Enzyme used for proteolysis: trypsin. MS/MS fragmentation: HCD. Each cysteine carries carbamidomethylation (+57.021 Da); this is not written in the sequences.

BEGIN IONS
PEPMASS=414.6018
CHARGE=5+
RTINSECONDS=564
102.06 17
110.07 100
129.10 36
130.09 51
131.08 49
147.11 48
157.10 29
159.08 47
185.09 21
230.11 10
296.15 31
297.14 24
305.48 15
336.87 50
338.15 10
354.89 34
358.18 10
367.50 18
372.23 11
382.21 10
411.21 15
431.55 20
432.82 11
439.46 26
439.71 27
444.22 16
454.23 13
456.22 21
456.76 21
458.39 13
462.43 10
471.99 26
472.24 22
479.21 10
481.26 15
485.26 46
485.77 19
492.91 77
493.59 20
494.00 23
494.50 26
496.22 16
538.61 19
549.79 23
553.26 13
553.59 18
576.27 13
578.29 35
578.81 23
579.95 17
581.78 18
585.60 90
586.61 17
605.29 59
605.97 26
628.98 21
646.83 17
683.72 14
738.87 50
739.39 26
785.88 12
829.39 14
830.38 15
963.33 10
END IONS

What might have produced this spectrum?
PSAAEHPSHGEGPARSEGPAK (prob. 99%)

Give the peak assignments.
102.06 imm(E), 110.07 imm(H), 129.10 y1-H2O, 130.09 y1-NH3, 131.08 int(SA-CO), 147.11 y1, 157.10 a2, 159.08 int(SA), 185.09 b2, 230.11 int(SAA), 297.14 b6 2+, 305.48 b9 3+, 338.15 int(AEH), 367.50 b11 3+, 372.23 y4, 431.55 y13 3+, 456.22 b5, 456.76 y9 2+, 485.26 y10 2+, 492.91 y15 3+, 538.61 y16 3+, 549.79 y11 2+, 578.29 y12 2+, 585.60 b18 3+, 605.29 y18 3+, 628.98 y19 3+, 646.83 y13 2+, 738.87 y15 2+

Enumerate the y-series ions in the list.
y1, y4, y9, y10, y11, y12, y13, y15, y16, y18 and y19.

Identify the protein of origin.
3'-5' RNA nuclease TATDN2 (TATDN2, Q93075), residues 212 to 232.

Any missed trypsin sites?
1 missed, following R15.